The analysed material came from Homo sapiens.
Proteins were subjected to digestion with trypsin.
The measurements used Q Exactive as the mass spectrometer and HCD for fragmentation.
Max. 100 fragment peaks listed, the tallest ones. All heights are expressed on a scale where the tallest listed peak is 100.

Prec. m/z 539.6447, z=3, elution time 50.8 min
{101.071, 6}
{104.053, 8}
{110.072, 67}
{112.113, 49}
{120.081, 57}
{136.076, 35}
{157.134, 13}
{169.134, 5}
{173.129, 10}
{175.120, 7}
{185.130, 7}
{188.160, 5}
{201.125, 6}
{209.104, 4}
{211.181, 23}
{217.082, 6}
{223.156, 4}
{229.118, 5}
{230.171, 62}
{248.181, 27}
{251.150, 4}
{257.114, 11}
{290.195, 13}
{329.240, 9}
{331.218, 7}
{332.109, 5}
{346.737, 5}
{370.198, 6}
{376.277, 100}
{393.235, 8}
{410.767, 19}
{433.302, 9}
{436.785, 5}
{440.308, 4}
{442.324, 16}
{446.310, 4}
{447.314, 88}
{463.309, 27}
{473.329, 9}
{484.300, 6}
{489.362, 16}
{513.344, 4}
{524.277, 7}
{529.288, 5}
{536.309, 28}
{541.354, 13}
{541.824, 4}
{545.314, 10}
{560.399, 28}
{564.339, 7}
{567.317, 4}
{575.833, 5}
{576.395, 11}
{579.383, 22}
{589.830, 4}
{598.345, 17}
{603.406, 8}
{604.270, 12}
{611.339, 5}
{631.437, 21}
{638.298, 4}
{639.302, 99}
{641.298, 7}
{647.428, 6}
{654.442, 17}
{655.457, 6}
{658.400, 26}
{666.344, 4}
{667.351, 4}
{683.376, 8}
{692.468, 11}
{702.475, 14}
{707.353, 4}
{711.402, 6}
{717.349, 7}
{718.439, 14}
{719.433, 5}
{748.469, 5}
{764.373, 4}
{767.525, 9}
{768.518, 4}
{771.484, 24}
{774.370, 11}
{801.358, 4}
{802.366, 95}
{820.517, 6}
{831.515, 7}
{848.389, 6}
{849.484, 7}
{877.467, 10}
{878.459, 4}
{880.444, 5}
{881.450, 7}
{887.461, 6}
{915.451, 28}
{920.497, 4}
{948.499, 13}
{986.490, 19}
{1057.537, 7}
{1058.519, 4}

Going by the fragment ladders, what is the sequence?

For the precursor at m/z 539.6447 in charge state 3+, the neutral mass is 1615.912 Da.

For the y series, read from the C-terminus and start from water plus a proton (19.018):
y1 376.277: +357.259 = K(+229.16)
y2 447.314: +71.037 = A
y3 560.399: +113.085 = L/I
y4 631.437: +71.038 = A
y5 702.475: +71.038 = A
Whole peptide (MH+) minus the last y ion: 914.44 = an unresolved gap

Reading the b ions from the N-terminus, with a proton (1.007) as the start:
b1 393.235: +392.228 = Y with the terminal +229.16
b2 524.277: +131.042 = M
b3 639.302: +115.025 = D
b4 802.366: +163.064 = Y
b5 915.451: +113.085 = L/I
b6 986.490: +71.039 = A

(tmt)-YMDYLAALAK(tmt) is the matched peptide, and its calculated mass is 1615.905 Da. Caveat: nothing in these steps tells L from I.

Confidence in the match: 99%
Assigned peaks:
| m/z | ion |
|---|---|
| 104.053 | imm M |
| 136.076 | imm Y |
| 230.171 | intact tag |
| 376.277 | y1 |
| 393.235 | b1 |
| 447.314 | y2 |
| 524.277 | b2 |
| 560.399 | y3 |
| 631.437 | y4 |
| 639.302 | b3 |
| 702.475 | y5 |
| 774.370 | a4 |
| 802.366 | b4 |
| 887.461 | a5 |
| 915.451 | b5 |
| 986.490 | b6 |